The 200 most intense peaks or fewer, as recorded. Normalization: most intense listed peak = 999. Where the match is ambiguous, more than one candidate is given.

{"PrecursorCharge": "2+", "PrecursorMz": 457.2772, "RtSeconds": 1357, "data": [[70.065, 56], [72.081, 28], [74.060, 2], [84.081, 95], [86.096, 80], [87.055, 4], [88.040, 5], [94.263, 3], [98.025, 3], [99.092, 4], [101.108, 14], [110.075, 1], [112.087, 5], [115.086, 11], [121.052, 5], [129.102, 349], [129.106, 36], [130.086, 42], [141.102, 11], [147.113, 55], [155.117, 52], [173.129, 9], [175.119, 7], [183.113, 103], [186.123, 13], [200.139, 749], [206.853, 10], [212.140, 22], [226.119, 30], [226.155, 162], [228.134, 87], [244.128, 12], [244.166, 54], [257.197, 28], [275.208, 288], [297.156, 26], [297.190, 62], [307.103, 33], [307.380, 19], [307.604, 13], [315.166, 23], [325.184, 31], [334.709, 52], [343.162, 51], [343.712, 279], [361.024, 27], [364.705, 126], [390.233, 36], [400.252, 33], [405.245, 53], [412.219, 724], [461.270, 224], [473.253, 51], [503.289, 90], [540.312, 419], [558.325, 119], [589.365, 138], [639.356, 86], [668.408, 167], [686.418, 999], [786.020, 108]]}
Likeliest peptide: NLPKADKK (99%)
Modifications: none
Chemical formula: C40H72N12O12
Monoisotopic mass: 912.5393 Da
Precursor error: +0.6 ppm
Bond coverage: 7 of 7
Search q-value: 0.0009
Organism: Mus musculus
Precursor neutral mass: 912.540 Da
Assigned peaks:
- 70.065: Imm-P
- 84.081: Imm-K-NH3
- 86.096: Imm-L/I
- 87.055: a(1)
- 88.040: Imm-D
- 101.108: Imm-K
- 129.102: y(1)-H2O
- 130.086: y(1)-NH3
- 147.113: y(1)
- 200.139: a(2)
- 226.155: int. PK
- 228.134: b(2)
- 244.128: int. DK
- 257.197: y(2)-H2O
- 275.208: y(2)
- 297.190: a(3)
- 315.166: int. KAD
- 325.184: b(3)
- 334.709: y(6)-H2O^2+
- 343.712: y(6)^2+
- 390.233: y(3)
- 400.252: y(7)^2+
- 412.219: int. PKAD
- 461.270: y(4)
- 540.312: int. PKADK
- 589.365: y(5)
- 639.356: b(6)
- 668.408: y(6)-H2O
- 686.418: y(6)

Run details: Sample organism: Mus musculus. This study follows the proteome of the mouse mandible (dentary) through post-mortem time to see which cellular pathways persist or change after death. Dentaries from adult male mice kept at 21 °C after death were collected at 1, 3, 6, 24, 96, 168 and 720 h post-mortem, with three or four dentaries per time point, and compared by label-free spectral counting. Experimental condition: strain: CBB6F1; material: mandible (dentary); genotype: wild type; treatment: post-mortem at 21 °C; time: 24 h post-mortem. enzyme=trypsin. MS instrument: Q Exactive.